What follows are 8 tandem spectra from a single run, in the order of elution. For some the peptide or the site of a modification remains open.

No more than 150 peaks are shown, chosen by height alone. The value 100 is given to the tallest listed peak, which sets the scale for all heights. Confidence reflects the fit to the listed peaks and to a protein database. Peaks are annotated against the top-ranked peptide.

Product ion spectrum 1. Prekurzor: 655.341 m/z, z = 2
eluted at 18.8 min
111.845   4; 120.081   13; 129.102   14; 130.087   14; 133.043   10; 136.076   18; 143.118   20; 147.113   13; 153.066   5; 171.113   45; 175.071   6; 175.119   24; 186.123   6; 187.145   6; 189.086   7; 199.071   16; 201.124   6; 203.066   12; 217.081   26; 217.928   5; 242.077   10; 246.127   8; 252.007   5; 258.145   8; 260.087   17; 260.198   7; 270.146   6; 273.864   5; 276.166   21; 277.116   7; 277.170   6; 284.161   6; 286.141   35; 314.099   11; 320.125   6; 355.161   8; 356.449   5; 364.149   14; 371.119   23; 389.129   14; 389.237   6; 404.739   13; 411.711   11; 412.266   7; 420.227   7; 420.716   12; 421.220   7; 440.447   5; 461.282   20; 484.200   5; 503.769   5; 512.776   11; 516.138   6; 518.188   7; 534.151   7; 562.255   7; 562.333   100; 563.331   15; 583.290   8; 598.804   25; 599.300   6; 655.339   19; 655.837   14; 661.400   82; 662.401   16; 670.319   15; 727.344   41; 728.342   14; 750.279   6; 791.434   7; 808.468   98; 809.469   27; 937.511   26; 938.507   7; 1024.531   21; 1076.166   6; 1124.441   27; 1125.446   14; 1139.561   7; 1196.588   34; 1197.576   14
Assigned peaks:
175.119,y1 +R
276.166,y2 +T
461.282,y3 +K(+57.02)
562.333,y4 +T
661.400,y5 +V
808.468,y6 +F
404.739,y6++
937.511,y7 +E
1024.531,y8 +S
512.776,y8++
1139.561,y9 +D
1196.588,y10 +G
598.804,y10++
171.113,b2 +IG
286.141,b3 +D
791.434,y6-NH3
503.769,y8-H2O++
355.161,b4-H2O
484.200,b5-H2O
143.118,a2
258.145,a3
655.339,p++
175.071,internal DS-CO
189.086,internal SE-CO
199.071,internal SE-H2O
201.124,internal VT
203.066,internal DS
217.081,internal SE
242.077,internal GDS-H2O
260.087,internal GDS
277.116,internal EF
364.149,internal SEF
389.129,internal GDSE
120.081,immonium F
277.170,y2 M+1
563.331,y4 M+1
599.300,y10++ M+1
655.837,p++ M+1
662.401,y5 M+1
809.469,y6 M+1
938.507,y7 M+1
Top hit: IGDSEFVTK(+57.02)TR (fairly confident)
Mods: carbamidomethylation on K9 | From protein: Apolipoprotein C-I (apoc1, A0A1S3N6L4) | Organism: Salmo salar | Measured neutral mass: 1308.667 Da | Order not fixed by the main ion series: none

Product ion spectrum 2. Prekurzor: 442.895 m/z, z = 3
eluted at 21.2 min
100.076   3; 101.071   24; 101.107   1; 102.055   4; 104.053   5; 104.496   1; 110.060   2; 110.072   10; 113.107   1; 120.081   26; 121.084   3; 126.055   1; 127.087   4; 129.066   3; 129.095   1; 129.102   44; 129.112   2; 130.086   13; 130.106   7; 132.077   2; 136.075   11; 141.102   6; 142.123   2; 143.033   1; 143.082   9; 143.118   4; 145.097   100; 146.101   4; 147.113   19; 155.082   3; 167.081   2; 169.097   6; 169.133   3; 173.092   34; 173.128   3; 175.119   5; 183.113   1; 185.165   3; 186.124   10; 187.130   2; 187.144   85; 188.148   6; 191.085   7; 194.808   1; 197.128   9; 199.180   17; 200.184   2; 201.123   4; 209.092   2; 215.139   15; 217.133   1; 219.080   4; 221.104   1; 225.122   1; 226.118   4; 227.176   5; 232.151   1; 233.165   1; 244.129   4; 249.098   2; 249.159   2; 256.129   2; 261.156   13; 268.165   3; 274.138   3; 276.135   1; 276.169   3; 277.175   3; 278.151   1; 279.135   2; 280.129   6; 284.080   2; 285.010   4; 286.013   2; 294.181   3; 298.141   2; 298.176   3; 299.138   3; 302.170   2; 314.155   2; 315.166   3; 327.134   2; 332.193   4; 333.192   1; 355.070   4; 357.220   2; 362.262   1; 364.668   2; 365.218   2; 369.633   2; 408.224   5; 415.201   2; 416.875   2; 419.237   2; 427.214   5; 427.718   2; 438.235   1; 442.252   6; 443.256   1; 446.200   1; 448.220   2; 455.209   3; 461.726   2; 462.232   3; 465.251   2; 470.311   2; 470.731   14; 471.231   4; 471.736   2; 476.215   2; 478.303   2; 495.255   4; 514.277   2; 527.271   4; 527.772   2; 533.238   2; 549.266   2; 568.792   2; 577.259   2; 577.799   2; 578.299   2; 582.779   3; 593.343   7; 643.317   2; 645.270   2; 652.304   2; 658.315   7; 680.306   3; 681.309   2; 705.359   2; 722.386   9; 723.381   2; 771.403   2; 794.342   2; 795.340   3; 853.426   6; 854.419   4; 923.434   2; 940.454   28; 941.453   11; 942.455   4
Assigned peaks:
147.113,y1 +K
261.156,y2 +N
408.224,y3 +F
593.343,y4 +K(+57.02)
722.386,y5 +E
853.426,y6 +M
427.214,y6++
940.454,y7 +S
470.731,y7++
527.271,y8++ +L
577.799,y9++ +T
173.092,b2 +TA
274.138,b3 +T
129.102,y1-H2O
130.086,y1-NH3
244.129,y2-NH3
705.359,y5-NH3
923.434,y7-NH3
461.726,y7-H2O++
568.792,y9-H2O++
155.082,b2-H2O
256.129,b3-H2O
145.097,a2
173.128,internal LS-CO
183.113,internal LS-H2O
187.144,internal TL-CO
191.085,internal SM-CO
197.128,internal TL-H2O
201.123,internal LS
215.139,internal TL
219.080,internal SM
302.170,internal TLS
315.166,internal EK(+57.02)
333.192,internal K(+57.02)F
462.232,internal EK(+57.02)F
533.238,internal SMEK(+57.02)
101.107,immonium K
102.055,immonium E
104.053,immonium M
120.081,immonium F
121.084,immonium F M+1
130.106,y1-H2O M+1
146.101,a2 M+1
188.148,internal TL-CO M+1
427.718,y6++ M+1
471.231,y7++ M+1
471.736,y7++ M+2
527.772,y8++ M+1
578.299,y9++ M+1
941.453,y7 M+1
942.455,y7 M+2
Top hit: TATLSMEK(+57.02)FNK (leaning)
Measured neutral mass: 1325.663 Da

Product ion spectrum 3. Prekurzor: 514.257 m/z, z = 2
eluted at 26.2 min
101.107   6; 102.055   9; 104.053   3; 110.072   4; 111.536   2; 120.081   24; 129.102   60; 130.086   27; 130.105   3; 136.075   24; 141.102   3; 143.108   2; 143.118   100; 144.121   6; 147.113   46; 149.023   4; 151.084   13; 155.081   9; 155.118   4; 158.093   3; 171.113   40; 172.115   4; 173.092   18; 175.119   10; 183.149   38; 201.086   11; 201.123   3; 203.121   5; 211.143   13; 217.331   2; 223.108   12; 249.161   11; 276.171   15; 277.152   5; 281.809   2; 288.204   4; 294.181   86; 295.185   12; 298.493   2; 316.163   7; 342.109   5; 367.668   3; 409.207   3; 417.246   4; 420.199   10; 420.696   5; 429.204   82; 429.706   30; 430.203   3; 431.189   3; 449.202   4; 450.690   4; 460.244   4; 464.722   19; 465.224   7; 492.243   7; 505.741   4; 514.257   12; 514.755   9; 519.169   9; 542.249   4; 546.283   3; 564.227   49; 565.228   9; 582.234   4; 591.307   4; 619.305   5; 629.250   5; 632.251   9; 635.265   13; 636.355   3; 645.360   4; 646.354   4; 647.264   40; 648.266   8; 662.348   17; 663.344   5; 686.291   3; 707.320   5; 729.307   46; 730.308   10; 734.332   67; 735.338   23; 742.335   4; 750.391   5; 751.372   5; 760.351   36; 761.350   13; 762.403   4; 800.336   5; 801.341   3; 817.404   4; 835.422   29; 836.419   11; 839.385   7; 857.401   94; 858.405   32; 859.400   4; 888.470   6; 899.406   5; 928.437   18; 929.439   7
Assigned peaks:
147.113,y1 +K
294.181,y2 +F
409.207,y3 +D
647.264,y5 +SE(+21.98)
760.351,y6 +L
857.401,y7 +P
429.204,y7++
928.437,y8 +A
464.722,y8++
171.113,b2 +VA
619.305,b6
734.332,b7 +D
129.102,y1-H2O
130.086,y1-NH3
276.171,y2-H2O
277.152,y2-NH3
629.250,y5-H2O
742.335,y6-H2O
839.385,y7-H2O
420.199,y7-H2O++
143.118,a2
591.307,a6
505.741,p-NH3++
514.257,p++
183.149,internal PL-CO
201.123,internal LS
211.143,internal PL
449.202,internal PLSE(+21.98)
564.227,internal PLSE(+21.98)D
101.107,immonium K
120.081,immonium F
130.105,y1-H2O M+1
144.121,a2 M+1
172.115,b2 M+1
295.185,y2 M+1
429.706,y7++ M+1
430.203,y7++ M+2
465.224,y8++ M+1
514.755,p++ M+1
565.228,internal PLSE(+21.98)D M+1
648.266,y5 M+1
735.338,b7 M+1
761.350,y6 M+1
858.405,y7 M+1
859.400,y7 M+2
929.439,y8 M+1
Top hit: VAPLSEDFK with a sodium ion in place of a proton (+21.982 Da); the site is not settled (fairly confident)
Measured neutral mass: 1026.499 Da

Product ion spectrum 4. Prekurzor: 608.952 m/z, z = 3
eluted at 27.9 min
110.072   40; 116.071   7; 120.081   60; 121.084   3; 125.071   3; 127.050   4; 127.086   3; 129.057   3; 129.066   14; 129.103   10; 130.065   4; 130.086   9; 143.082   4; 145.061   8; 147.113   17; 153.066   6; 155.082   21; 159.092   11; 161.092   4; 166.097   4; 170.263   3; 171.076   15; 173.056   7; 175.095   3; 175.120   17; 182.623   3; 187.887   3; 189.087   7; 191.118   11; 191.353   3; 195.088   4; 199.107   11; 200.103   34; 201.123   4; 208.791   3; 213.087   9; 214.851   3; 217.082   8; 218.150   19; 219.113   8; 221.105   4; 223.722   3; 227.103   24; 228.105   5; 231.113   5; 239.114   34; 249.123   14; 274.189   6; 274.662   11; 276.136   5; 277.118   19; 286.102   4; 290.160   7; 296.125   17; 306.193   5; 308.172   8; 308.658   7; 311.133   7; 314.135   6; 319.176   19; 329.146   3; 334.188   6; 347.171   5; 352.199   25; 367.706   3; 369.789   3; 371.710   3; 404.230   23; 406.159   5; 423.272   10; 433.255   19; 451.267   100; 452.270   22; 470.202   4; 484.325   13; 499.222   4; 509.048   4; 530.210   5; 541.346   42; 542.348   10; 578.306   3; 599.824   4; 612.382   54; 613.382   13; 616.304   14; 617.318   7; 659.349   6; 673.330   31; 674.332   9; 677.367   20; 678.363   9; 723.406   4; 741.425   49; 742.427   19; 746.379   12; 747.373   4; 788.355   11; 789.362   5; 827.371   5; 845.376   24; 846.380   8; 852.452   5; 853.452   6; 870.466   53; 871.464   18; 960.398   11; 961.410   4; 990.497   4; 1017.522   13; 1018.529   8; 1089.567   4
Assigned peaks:
147.113,y1 +K
218.150,y2 +A
404.230,y3 +W
616.304,y5 +PD
308.658,y5++
673.330,y6 +G
788.355,y7 +N(+0.98)
845.376,y8 +G
960.398,y9 +D
239.114,b2 +HT
352.199,b3 +I
451.267,b4 +V
274.662,b5++ +P
677.367,b6 +E
129.103,y1-H2O
130.086,y1-NH3
201.123,y2-NH3
827.371,y8-H2O
221.105,b2-H2O
334.188,b3-H2O
433.255,b4-H2O
659.349,b6-H2O
746.379,b7-H2O
423.272,a4
296.125,internal PES-H2O
314.135,internal PES
470.202,internal PDWA
530.210,internal PESTD
110.072,immonium H
159.092,immonium W
452.270,b4 M+1
674.332,y6 M+1
789.362,y7 M+1
846.380,y8 M+1
961.410,y9 M+1
Top hit: HTIVPESTDGN(+0.98)GPDWAK (confident)
Mods: deamidation on N11 | Measured neutral mass: 1823.834 Da | Order not fixed by the main ion series: H1-T2, S7-T8, P13-D14

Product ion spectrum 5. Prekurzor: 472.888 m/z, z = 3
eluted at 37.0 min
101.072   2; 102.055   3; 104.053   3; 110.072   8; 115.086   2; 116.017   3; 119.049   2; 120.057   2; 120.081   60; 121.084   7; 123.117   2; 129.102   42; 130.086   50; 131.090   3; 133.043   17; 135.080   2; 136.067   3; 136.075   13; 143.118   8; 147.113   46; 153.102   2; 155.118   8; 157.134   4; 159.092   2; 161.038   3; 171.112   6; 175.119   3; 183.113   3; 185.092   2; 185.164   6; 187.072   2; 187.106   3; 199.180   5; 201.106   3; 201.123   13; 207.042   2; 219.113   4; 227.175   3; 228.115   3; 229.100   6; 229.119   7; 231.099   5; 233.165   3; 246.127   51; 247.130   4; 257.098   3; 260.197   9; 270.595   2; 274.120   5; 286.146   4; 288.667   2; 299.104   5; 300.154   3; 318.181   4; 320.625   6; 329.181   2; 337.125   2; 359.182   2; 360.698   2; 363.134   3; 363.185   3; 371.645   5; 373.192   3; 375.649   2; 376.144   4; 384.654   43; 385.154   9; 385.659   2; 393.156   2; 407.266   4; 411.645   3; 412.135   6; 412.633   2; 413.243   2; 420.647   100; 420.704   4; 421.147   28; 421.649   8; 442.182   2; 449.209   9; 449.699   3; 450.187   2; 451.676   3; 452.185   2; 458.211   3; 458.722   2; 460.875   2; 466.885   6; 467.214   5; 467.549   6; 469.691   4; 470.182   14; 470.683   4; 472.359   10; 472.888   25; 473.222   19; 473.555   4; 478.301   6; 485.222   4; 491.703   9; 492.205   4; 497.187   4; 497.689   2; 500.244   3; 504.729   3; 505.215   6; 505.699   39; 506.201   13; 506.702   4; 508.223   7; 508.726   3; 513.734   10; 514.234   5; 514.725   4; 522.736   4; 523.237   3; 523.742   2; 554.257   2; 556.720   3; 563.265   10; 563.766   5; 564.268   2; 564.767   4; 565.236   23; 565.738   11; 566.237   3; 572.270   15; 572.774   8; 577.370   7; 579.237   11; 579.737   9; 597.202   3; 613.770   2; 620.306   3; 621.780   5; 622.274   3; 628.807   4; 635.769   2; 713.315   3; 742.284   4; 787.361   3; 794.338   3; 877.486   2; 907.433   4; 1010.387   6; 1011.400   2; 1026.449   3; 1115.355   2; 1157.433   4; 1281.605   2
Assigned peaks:
147.113,y1 +K
260.197,y2 +I
407.266,y3 +F
478.301,y4 +A
577.370,y5 +V
877.486,y9
522.736,y10++ +E(+37.95)
572.270,y11++ +V
628.807,y12++ +L
274.120,b2 +C(+57.02)L
373.192,b3 +V
597.202,b5 +E(+37.95)G
1010.387,b10
129.102,y1-H2O
130.086,y1-NH3
1026.449,y10-H2O
513.734,y10-H2O++
563.265,y11-H2O++
620.306,y12-NH3++
133.043,a1
246.127,a2
466.885,p-H2O+++
467.214,p-NH3+++
472.888,p+++
318.181,internal VAF
120.081,immonium F
121.084,immonium F M+1
131.090,y1-NH3 M+1
247.130,a2 M+1
467.549,p-NH3+++ M+1
473.222,p+++ M+1
473.555,p+++ M+2
514.234,y10-H2O++ M+1
523.237,y10++ M+1
523.742,y10++ M+2
563.766,y11-H2O++ M+1
564.268,y11-H2O++ M+2
572.774,y11++ M+1
Top hit: C(+57.02)LVEGAGDVAFIK with a calcium ion in place of two protons (+37.947 Da); the site is not settled (fairly confident)
From protein: Serotransferrin (LOC106599563, A0A1S3R1U4) | Organism: Salmo salar | Measured neutral mass: 1415.642 Da

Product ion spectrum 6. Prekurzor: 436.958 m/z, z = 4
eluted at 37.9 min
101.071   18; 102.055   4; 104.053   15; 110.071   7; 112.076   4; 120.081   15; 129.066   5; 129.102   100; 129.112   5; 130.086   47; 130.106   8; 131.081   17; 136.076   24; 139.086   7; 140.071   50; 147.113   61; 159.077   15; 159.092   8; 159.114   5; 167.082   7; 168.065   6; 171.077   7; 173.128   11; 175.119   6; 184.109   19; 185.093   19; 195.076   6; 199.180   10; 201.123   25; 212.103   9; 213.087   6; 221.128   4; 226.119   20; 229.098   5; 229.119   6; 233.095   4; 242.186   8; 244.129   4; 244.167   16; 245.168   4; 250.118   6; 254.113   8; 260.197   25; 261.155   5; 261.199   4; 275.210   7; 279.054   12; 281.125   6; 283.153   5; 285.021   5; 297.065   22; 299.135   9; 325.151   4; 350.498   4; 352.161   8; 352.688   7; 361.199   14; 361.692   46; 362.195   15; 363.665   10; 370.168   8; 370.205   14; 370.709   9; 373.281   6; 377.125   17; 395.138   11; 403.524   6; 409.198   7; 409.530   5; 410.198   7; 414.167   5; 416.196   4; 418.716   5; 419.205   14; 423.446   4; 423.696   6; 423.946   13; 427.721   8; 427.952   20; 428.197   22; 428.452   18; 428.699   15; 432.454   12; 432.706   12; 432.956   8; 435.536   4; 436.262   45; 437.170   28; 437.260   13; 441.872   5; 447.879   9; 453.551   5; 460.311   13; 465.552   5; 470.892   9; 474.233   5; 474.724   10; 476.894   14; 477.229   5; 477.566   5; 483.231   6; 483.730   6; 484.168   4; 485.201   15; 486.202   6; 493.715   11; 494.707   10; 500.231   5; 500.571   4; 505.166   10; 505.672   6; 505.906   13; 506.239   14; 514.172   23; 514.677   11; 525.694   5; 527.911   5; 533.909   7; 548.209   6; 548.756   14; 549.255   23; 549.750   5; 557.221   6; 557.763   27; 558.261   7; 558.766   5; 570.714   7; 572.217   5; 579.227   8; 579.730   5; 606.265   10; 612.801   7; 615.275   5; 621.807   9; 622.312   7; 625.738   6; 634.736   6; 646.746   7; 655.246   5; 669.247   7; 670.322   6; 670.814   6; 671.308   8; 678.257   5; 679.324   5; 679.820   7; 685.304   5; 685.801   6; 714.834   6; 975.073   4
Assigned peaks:
147.113,y1 +K
260.197,y2 +L
373.281,y3 +L
460.311,y4 +S
427.721,y7++ +D(+37.95)LQ
557.763,y9++ +ME
621.807,y10++ +K
679.324,y11++ +D
714.834,y12++ +A
476.894,y12+++
505.906,y13+++ +S
579.227,b10++
129.102,y1-H2O
130.086,y1-NH3
242.186,y2-H2O
418.716,y7-H2O++
419.205,y7-NH3++
483.231,y8-H2O++
483.730,y8-NH3++
548.756,y9-H2O++
549.255,y9-NH3++
612.801,y10-H2O++
670.322,y11-H2O++
670.814,y11-NH3++
212.103,b2-H2O
213.087,b2-NH3
299.135,b3-H2O
370.168,b4-H2O
485.201,b5-H2O
514.172,b9-NH3++
570.714,b10-NH3++
634.736,b11-NH3++
678.257,b12-NH3++
101.071,a1
432.454,p-H2O++++
432.706,p-NH3++++
102.055,immonium E
104.053,immonium M
130.106,y1-H2O M+1
261.199,y2 M+1
432.956,p-NH3++++ M+1
477.229,y12+++ M+1
477.566,y12+++ M+2
486.202,b5-H2O M+1
506.239,y13+++ M+1
514.677,b9-NH3++ M+1
558.261,y9++ M+1
558.766,y9++ M+2
579.730,b10++ M+1
622.312,y10++ M+1
679.820,y11++ M+1
Top hit: QTSADKMEDLQSLLK plus a calcium ion in place of two protons (+37.947 Da), site not determined (fairly confident)
From protein: Leucine-rich repeat-containing protein DDB_G0290503 isoform X1 (LOC106569441, A0ABM3CUI0) | Organism: Salmo salar | Measured neutral mass: 1743.803 Da

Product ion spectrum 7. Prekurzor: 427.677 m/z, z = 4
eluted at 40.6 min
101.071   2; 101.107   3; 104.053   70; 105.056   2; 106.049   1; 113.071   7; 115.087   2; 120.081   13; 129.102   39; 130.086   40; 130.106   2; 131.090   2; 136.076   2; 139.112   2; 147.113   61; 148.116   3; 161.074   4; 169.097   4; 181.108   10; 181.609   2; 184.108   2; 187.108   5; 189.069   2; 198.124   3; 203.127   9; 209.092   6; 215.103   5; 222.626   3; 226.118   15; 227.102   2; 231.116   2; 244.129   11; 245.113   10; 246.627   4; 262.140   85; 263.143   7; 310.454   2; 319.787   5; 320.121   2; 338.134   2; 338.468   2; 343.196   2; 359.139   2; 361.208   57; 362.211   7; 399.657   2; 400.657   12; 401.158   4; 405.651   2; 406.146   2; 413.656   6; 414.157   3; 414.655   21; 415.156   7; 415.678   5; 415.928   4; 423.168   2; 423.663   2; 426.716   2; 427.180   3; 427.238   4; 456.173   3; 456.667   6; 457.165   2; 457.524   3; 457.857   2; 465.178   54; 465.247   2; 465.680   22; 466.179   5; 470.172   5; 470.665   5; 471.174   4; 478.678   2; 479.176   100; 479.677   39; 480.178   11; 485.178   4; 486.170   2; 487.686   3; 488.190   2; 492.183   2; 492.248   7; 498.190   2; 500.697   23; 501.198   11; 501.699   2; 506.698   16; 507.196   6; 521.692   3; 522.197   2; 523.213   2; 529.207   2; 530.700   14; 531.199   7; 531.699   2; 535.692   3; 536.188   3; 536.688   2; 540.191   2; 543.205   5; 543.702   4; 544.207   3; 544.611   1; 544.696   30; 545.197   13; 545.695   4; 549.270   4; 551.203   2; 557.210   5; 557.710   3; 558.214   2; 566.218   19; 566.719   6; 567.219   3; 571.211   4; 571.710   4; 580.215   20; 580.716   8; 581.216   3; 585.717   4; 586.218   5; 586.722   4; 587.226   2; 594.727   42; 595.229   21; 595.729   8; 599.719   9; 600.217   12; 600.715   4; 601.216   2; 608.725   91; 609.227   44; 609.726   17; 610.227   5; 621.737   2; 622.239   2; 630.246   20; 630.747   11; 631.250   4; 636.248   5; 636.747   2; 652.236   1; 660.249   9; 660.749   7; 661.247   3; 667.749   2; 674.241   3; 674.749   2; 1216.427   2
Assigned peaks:
147.113,y1 +K
262.140,y2 +D
361.208,y3 +V
181.108,y3++
492.248,y4 +M
246.627,y4++
549.270,y5 +G
129.102,y1-H2O
130.086,y1-NH3
244.129,y2-H2O
245.113,y2-NH3
343.196,y3-H2O
101.071,immonium Q
101.107,immonium K
104.053,immonium M
120.081,immonium F
105.056,immonium M M+1
130.106,y1-H2O M+1
131.090,y1-NH3 M+1
148.116,y1 M+1
181.609,y3++ M+1
263.143,y2 M+1
362.211,y3 M+1
Top hit: MPQASFQEMAGMVDK and a calcium ion in place of two protons (+37.947 Da), position not fixed by the fragments (tentative)
Measured neutral mass: 1706.679 Da

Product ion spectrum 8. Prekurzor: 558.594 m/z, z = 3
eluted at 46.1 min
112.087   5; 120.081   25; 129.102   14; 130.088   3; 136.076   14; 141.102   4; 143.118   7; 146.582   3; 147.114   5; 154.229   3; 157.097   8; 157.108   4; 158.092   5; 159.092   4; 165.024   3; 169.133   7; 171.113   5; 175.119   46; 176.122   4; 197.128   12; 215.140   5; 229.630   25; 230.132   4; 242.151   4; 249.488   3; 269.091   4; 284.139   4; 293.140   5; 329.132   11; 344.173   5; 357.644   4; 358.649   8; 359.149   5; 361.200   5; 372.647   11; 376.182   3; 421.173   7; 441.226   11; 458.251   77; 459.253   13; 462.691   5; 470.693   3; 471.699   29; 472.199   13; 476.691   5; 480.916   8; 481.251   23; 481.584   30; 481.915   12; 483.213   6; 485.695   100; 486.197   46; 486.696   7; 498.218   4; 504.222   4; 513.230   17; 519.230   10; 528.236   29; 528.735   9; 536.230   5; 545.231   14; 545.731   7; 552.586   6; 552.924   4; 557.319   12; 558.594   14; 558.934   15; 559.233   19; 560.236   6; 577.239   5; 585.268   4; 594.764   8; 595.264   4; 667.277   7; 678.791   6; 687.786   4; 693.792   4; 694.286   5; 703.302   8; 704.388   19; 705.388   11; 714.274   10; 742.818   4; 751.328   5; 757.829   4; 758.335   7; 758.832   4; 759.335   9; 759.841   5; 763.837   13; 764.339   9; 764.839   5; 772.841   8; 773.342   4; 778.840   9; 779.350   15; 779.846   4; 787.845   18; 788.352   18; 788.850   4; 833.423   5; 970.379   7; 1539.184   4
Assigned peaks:
175.119,y1 +R
361.200,y2 +W
458.251,y3 +P
229.630,y3++
704.388,y5 +FV
833.423,y6 +E
667.277,y10++
759.335,y12++ +LA
787.845,y13++ +G
157.097,b2 +VG
970.379,b9
157.108,y1-H2O
158.092,y1-NH3
344.173,y2-NH3
441.226,y3-NH3
577.239,y9-NH3++
693.792,y11-H2O++
694.286,y11-NH3++
778.840,y13-H2O++
779.350,y13-NH3++
129.102,a2
552.586,p-H2O+++
558.594,p+++
143.118,internal GL-CO
169.133,internal VP-CO
171.113,internal GL
197.128,internal VP
242.151,internal GLA
284.139,internal PW
112.087,immonium R-NH3
120.081,immonium F
136.076,immonium Y
159.092,immonium W
176.122,y1 M+1
230.132,y3++ M+1
459.253,y3 M+1
552.924,p-H2O+++ M+1
558.934,p+++ M+1
705.388,y5 M+1
759.841,y12++ M+1
779.846,y13-NH3++ M+1
788.352,y13++ M+1
788.850,y13++ M+2
Top hit: VGLAYDSPEFVPWR + a potassium ion in place of a proton (+37.956 Da) (site open) (fairly confident)
From protein: Lipocalin-15 (lcn15, A0A1S3PHD4) | Organism: Salmo salar | Measured neutral mass: 1672.760 Da

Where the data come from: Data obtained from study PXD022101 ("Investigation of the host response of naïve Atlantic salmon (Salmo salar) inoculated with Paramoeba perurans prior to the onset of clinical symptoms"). In terms of species, the sample is from Salmo salar. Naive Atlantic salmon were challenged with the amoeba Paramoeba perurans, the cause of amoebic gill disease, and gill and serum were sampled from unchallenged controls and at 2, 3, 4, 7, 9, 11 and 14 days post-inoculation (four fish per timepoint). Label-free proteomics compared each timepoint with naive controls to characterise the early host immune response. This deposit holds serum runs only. Sample details: material: blood serum. Digest: trypsin. Instrument: Q Exactive (fragmentation by HCD).